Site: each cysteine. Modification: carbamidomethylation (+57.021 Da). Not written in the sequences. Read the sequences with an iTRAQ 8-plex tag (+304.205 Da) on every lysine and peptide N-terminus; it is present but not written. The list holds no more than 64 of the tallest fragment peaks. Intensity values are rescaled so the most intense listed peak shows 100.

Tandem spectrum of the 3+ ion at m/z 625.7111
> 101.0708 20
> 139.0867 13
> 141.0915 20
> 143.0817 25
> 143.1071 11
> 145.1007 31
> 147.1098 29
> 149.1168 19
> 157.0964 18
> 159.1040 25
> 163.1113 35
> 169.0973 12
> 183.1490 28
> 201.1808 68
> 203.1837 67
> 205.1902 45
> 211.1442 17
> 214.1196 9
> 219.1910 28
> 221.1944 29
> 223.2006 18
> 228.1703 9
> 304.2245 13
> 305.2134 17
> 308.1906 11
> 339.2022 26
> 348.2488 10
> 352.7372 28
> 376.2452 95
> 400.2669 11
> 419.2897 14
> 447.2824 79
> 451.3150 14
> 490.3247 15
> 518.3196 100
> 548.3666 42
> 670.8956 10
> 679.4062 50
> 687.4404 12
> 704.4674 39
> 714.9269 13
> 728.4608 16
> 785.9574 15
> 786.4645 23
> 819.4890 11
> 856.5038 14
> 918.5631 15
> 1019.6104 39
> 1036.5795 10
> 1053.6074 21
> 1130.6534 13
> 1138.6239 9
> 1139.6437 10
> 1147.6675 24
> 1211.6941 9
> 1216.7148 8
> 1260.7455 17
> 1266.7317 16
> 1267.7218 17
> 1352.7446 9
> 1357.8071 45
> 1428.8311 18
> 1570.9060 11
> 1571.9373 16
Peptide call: AAAPLQTVDRPK (high)
Calculated mass: 1874.1199 Da; Bond coverage: 11 of 11; Order not fixed by the main ion series: none
Ions assigned: {"101.07": "immonium Q", "143.08": "int(AA)", "169.10": "int(AP)", "183.15": "int(PL-28)", "211.14": "int(PL)", "339.20": "int(PLQ)", "348.25": "a1", "352.74": "y3^2", "376.25": "b1", "419.29": "a2", "447.28": "b2", "451.32": "y1", "490.32": "a3", "518.32": "b3", "548.37": "y2", "670.90": "y9-17^2", "679.41": "y9^2", "687.44": "y3-17", "704.47": "y3", "714.93": "y10^2", "728.46": "b5", "819.49": "y4", "856.50": "b6", "918.56": "y5", "1019.61": "y6", "1130.65": "y7-17", "1147.67": "y7", "1260.75": "y8", "1357.81": "y9", "1428.83": "y10"}

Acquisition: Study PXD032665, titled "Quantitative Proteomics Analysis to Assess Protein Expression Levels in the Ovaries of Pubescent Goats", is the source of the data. This sample is of Capra hircus origin. The proteins had been digested by trypsin. Run on Q Exactive HF.